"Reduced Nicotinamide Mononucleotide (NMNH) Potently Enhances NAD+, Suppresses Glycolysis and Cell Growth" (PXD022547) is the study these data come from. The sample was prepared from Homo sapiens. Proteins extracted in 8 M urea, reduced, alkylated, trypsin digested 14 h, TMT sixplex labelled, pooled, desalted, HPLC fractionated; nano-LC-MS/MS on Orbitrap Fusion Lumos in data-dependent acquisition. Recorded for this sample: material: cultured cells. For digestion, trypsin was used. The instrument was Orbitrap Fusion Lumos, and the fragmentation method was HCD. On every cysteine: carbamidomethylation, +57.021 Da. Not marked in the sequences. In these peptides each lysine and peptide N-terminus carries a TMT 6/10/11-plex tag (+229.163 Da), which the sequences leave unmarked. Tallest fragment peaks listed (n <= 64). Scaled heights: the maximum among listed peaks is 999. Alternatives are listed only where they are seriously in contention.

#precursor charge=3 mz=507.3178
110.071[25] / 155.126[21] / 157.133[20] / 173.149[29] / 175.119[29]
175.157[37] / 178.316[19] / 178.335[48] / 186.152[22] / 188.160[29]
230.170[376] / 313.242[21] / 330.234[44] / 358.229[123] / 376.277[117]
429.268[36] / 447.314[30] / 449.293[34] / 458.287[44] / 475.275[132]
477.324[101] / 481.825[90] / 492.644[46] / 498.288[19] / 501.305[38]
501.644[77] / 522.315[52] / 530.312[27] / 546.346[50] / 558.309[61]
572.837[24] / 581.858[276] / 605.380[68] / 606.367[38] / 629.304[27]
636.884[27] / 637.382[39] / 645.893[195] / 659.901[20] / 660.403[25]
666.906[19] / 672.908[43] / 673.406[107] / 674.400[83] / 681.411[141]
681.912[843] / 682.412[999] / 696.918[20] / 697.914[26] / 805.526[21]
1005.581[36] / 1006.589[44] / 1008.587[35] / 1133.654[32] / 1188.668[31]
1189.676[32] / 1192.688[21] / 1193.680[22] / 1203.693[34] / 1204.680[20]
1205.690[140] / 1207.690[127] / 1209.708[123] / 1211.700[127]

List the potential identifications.
1. QAEKQTK	confident

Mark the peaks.
230.170 tag ion | 581.858 y6^2 | 358.229 b1 | 376.277 y1 | 477.324 y2 | 481.825 y4^2 | 501.644 precursor-NH3^3 | 605.380 y3 | 558.309 b3 | 522.315 b5^2 | 546.346 y5^2 | 458.287 b4^2 | 330.234 a1 | 429.268 b2 | 530.312 a3 | 572.837 b6^2

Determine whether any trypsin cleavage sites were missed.
1 missed: after K4.